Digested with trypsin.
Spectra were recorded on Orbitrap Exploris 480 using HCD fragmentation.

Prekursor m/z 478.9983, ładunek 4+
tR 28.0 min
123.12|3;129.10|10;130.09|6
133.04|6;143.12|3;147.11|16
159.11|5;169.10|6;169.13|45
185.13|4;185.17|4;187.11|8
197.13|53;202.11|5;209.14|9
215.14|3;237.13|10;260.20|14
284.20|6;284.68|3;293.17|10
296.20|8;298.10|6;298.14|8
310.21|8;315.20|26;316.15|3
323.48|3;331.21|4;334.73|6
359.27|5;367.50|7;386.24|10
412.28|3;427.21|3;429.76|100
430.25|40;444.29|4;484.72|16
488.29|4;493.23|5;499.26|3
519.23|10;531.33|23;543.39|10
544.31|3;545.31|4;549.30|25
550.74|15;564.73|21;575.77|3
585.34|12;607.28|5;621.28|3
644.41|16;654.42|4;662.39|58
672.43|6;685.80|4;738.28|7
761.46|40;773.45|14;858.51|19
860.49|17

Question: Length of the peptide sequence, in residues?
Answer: Number of residues: 16.

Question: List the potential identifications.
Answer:
#1 HVHINHDDC[Carbamidomethyl]LEIAVLK, 99%

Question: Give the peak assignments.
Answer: 129.10 [y1-H2O]; 130.09 [y1-NH3]; 133.04 [imm. C(cam)]; 147.11 [y1]; 209.14 [a2]; 237.13 [b2]; 260.20 [y2]; 323.48 [b8^3+]; 359.27 [y3]; 427.21 [b7^2+]; 484.72 [b8^2+]; 543.39 [y5]; 564.73 [b9^2+]; 621.28 [b10^2+]; 654.42 [y6-H2O]; 672.43 [y6]; 685.80 [b11^2+]

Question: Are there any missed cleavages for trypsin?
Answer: None present.

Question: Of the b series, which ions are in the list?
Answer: b2, b7, b8, b9, b10 and b11.

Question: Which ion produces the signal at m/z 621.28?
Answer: The annotation at m/z 621.28 is b10^2+, which stands for the first 10 residues (HVHINHDDCL), charge 2+.